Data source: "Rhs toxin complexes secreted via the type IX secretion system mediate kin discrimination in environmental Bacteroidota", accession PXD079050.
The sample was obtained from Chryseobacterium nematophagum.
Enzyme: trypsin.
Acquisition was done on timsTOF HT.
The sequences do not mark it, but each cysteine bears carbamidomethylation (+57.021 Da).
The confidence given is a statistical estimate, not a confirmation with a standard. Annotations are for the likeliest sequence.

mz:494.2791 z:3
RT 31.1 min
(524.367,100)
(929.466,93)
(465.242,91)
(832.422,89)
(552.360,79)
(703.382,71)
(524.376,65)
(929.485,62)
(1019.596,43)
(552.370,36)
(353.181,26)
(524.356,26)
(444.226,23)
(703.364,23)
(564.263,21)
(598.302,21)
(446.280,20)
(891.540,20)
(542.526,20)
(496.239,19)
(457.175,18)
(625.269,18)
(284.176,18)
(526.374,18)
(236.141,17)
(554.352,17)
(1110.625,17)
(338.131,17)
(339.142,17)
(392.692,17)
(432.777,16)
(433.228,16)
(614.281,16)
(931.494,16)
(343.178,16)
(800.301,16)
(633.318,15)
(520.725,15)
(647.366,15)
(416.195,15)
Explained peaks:
444.226 → y(3)-H2O
446.280 → b(8)(2+)
465.242 → y(7)(2+)
524.367 → a(5)
552.360 → b(5)
703.382 → y(5)
832.422 → y(6)
891.540 → b(8)
929.466 → y(7)
1019.596 → b(9)
Best candidate: RKPGIPELQEWK
Probability correct: 90%
Monoisotopic mass: 1479.8198 Da | Precursor mass error: -2.9 ppm | Matched intensity: 49% | Order taken from the database: R1-I5, E10-K12